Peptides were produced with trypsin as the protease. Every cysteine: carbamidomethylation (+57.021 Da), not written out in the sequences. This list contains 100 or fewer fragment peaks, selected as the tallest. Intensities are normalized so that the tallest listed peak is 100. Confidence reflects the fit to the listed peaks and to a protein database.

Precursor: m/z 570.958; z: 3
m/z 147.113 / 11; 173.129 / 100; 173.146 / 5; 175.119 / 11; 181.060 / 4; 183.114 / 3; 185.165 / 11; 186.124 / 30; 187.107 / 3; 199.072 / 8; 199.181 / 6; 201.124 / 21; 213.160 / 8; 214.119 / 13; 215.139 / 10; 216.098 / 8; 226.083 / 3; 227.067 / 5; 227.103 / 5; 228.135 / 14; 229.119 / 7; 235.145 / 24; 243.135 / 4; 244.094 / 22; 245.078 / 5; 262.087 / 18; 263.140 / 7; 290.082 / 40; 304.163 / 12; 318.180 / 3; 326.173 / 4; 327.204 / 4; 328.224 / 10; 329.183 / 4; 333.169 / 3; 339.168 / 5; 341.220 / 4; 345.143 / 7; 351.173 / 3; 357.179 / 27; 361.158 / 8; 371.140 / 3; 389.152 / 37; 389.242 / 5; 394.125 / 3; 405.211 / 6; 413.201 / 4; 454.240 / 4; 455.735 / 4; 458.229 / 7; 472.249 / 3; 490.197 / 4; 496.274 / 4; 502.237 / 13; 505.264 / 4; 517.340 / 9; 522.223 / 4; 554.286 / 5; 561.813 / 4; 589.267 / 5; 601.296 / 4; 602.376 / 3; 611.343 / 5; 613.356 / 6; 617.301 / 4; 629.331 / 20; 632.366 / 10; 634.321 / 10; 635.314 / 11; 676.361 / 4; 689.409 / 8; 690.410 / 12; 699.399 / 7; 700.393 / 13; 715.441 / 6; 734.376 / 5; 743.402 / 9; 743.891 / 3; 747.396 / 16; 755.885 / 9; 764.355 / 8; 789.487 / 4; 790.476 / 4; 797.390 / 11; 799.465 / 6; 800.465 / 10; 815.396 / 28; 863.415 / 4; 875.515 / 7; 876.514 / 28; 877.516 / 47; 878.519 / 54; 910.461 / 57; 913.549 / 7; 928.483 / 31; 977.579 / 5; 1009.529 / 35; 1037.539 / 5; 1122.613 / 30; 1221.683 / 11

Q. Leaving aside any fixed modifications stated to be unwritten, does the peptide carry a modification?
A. No, none to report.

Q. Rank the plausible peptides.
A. SLCEVLVYDDKLEK (confidence 99%)

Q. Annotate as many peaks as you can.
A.
y1	147.11
a2	173.13
b2-H2O	183.11
b2	201.12
b3	361.16
internal-CEV-H2O	371.14
internal-CEV	389.15
y3	389.24
internal-YDD	394.13
y7²⁺	455.74
b4	490.20
internal-LCEV	502.24
y8²⁺	505.26
y4	517.34
internal-YDDK	522.22
y9²⁺	561.81
b5	589.27
y10²⁺	611.34
y5	632.37
y6	747.40
y12²⁺	755.89
y7	910.46
y8	1009.53
y9	1122.61
y10	1221.68

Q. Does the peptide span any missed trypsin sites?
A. missed=1; after K11.